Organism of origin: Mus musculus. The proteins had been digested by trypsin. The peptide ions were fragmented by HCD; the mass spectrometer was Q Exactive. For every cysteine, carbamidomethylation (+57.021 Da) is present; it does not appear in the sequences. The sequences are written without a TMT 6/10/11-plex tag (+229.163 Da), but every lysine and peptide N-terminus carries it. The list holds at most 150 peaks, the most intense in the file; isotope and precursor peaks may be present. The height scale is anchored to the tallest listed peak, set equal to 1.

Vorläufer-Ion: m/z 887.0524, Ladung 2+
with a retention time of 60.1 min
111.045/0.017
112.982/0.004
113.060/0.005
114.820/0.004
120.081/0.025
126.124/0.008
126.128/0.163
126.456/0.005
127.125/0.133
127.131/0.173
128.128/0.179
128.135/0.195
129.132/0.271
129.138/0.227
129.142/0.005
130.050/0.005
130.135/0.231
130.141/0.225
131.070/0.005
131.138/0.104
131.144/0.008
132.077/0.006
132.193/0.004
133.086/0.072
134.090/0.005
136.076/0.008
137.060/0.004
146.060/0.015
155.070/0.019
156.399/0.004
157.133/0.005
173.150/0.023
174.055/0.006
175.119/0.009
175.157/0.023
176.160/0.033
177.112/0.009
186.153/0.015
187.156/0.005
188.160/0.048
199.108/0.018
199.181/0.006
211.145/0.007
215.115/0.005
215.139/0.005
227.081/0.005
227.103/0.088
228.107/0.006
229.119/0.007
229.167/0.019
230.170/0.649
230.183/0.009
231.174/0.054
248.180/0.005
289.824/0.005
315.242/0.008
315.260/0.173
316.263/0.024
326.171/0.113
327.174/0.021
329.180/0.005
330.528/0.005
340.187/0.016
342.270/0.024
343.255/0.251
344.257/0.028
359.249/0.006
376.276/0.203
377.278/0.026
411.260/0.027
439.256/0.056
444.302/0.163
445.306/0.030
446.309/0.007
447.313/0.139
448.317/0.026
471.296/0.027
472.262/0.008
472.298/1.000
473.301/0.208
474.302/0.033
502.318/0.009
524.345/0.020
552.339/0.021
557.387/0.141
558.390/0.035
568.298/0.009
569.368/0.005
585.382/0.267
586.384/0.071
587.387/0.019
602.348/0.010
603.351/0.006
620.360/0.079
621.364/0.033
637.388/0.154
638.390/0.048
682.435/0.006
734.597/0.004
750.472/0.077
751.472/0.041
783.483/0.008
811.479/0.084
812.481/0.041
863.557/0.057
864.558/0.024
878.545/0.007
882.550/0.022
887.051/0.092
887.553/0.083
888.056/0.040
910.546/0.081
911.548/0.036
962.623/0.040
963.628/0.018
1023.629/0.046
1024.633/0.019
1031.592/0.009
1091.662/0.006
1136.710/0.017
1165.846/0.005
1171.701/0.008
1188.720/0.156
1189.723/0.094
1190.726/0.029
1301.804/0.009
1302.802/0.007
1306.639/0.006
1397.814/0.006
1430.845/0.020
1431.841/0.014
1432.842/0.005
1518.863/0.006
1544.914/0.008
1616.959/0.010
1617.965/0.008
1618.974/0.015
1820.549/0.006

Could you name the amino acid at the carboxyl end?
The residue is lysine (K).

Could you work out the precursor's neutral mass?
From (m/z − 1.00728) × 2 we get 1772.090 Da.

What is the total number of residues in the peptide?
Length: 11 residues.

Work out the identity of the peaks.
376.276,y1 +K
447.313,y2 +A
637.388,y3 +W[Trp->Kynurenin]
750.472,y4 +L
863.557,y5 +L
962.623,y6 +V
1091.662,y7 +E
1188.720,y8 +P
1301.804,y9 +I
1430.845,y10 +E
343.255,b1 +I
472.298,b2 +E
585.382,b3 +I
682.435,b4 +P
811.479,b5 +E
910.546,b6 +V
1023.629,b7 +L
1136.710,b8 +L
1397.814,b10 +W[Trp->Kynurenin]A
359.249,y1-NH3
620.360,y3-NH3
1171.701,y8-NH3
315.260,a1
444.302,a2
557.387,a3
783.483,a5
882.550,a6
878.545,prec-NH3++
887.051,prec++
199.108,PE-CO internal
211.145,IP internal
227.103,PE internal
229.119,EV internal
326.171,PEV internal
340.187,EIP internal
439.256,IPEV internal
552.339,PEVLL internal
230.170,intact tag
126.124,tag reporter
126.128,tag reporter
127.125,tag reporter
127.131,tag reporter
128.128,tag reporter
128.135,tag reporter
129.132,tag reporter
129.138,tag reporter
129.142,tag reporter
130.135,tag reporter
130.141,tag reporter
131.138,tag reporter
131.144,tag reporter
228.107,PE internal M+1
231.174,intact tag M+1
316.263,a1 M+1
327.174,PEV internal M+1
344.257,b1 M+1
377.278,y1 M+1
445.306,a2 M+1
446.309,a2 M+2
448.317,y2 M+1
473.301,b2 M+1
474.302,b2 M+2
558.390,a3 M+1
586.384,b3 M+1
587.387,b3 M+2
621.364,y3-NH3 M+1
638.390,y3 M+1
751.472,y4 M+1
812.481,b5 M+1
864.558,y5 M+1
887.553,prec++ M+1
888.056,prec++ M+2
911.548,b6 M+1
963.628,y6 M+1
1024.633,b7 M+1
1189.723,y8 M+1
1190.726,y8 M+2
1302.802,y9 M+1
1431.841,y10 M+1
1432.842,y10 M+2

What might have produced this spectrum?
IEIPEVLLW[Trp->Kynurenin]AK
P(correct): 90%
Other possibilities: -

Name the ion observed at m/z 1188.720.
At m/z 1188.720: y8, corresponding to the last 8 residues (PEVLLWAK), charge 1+.

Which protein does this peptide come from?
CRK SH3-binding GNRP (Rapgef1, Q3UHC1), residues 1006 to 1016.

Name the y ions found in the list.
y1, y2, y3, y4, y5, y6, y7, y8, y9 and y10.

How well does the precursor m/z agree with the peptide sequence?
The m/z calculates to 887.0500, so the error is +2.8 ppm.